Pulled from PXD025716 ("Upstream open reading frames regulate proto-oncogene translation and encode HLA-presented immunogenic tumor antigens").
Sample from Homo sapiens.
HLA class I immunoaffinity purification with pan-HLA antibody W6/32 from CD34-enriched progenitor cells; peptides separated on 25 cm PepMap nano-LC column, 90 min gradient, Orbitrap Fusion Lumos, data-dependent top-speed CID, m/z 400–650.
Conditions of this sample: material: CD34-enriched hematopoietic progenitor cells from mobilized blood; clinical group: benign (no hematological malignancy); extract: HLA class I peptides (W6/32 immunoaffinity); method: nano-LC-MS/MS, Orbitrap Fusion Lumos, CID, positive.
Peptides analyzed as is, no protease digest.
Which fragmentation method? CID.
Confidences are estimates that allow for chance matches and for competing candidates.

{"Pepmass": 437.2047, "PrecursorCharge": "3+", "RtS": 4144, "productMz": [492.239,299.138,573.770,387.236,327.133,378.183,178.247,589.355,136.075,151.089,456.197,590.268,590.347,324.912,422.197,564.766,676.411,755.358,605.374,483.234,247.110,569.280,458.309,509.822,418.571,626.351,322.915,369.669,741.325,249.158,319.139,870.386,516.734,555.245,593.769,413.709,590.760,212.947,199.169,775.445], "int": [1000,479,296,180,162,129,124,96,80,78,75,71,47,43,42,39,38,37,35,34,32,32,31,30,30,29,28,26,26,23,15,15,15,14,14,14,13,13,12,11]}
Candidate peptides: {"YYLDWIHHY": "99%"}
PTMs: none
Molecular formula: C66H80N14O15
Calculated monoisotopic mass: 1308.5928 Da
Share of listed intensity explained: 69%
Bonds covered: 8 of 8
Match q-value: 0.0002
Neutral mass: 1308.592 Da
Order not shown by the fragments: none
Labelled peaks: 136.08 = imm Y; 299.14 = a(2); 319.14 = y(2); 327.13 = b(2); 378.18 = y(5)²⁺; 456.20 = y(3); 483.23 = y(7)-H2O²⁺; 492.24 = y(7)²⁺; 555.25 = b(4); 564.77 = b(8)²⁺; 569.28 = y(4); 573.77 = y(8)²⁺; 741.33 = b(5); 755.36 = y(5); 870.39 = y(6)